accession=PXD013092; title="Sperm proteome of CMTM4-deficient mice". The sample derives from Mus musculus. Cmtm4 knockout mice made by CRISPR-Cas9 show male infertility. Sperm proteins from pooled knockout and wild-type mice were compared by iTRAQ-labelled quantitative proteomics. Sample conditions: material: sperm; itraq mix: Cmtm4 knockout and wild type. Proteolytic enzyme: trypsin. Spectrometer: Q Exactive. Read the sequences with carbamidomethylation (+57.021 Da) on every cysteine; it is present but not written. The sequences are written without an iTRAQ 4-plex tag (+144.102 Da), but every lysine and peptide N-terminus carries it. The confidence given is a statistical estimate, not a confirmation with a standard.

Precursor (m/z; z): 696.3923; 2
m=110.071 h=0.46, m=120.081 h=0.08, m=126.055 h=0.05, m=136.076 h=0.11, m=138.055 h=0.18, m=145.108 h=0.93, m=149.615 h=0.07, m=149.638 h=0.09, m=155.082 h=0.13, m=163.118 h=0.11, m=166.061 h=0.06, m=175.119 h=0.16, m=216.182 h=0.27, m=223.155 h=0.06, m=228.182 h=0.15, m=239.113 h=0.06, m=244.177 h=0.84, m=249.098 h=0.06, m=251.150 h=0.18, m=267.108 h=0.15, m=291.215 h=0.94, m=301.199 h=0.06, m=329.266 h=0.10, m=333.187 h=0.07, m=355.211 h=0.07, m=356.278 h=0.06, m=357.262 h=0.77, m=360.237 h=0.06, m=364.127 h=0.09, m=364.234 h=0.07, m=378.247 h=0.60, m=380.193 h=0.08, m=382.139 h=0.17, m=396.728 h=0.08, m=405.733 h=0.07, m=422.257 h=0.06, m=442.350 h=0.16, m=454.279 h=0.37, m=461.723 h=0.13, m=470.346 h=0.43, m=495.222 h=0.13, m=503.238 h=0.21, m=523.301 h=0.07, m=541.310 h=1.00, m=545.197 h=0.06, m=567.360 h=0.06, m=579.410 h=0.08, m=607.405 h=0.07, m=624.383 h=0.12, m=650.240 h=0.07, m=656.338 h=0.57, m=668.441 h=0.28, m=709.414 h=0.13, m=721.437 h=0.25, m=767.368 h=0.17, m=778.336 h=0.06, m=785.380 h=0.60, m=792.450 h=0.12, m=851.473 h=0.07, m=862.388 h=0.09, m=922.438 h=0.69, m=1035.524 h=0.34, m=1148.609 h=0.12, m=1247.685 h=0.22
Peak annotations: 291.215 (y1+), 378.247 (y2+), 541.310 (y3+), 656.338 (y4+), 785.380 (y5+), 922.438 (y6+), 461.723 (y6++), 1035.524 (y7+), 1148.609 (y8+), 244.177 (b1+), 357.262 (b2+), 470.346 (b3+), 607.405 (b4+), 851.473 (b6+), 360.237 (y2-H2O+), 523.301 (y3-H2O+), 767.368 (y5-H2O+), 216.182 (a1+), 329.266 (a2+), 442.350 (a3+), 579.410 (a4+), 223.155 (internal LH-CO), 239.113 (internal HE-CO), 249.098 (internal HE-H2O), 251.150 (internal LH), 267.108 (internal HE), 364.127 (internal HED-H2O), 364.234 (internal ILH), 380.193 (internal LHE), 382.139 (internal HED), 495.222 (internal LHED), 545.197 (internal HEDY), 110.071 (imm(H)), 136.076 (imm(Y)), 145.108 (whole tag)
Candidate: VILHEDYSK
Confidence: 99%
Could also be: none
Modifications: only the fixed ones; Chemical formula: C58[13C]6H102N14[15N]2O18; Calculated monoisotopic mass: 1390.7700 Da; From protein: Inactive serine protease 39 (Prss39, O70169); Residues: 143-151; Protein's organism: Mus musculus; Observed mass: 1390.770 Da; Order not fixed by the main ion series: none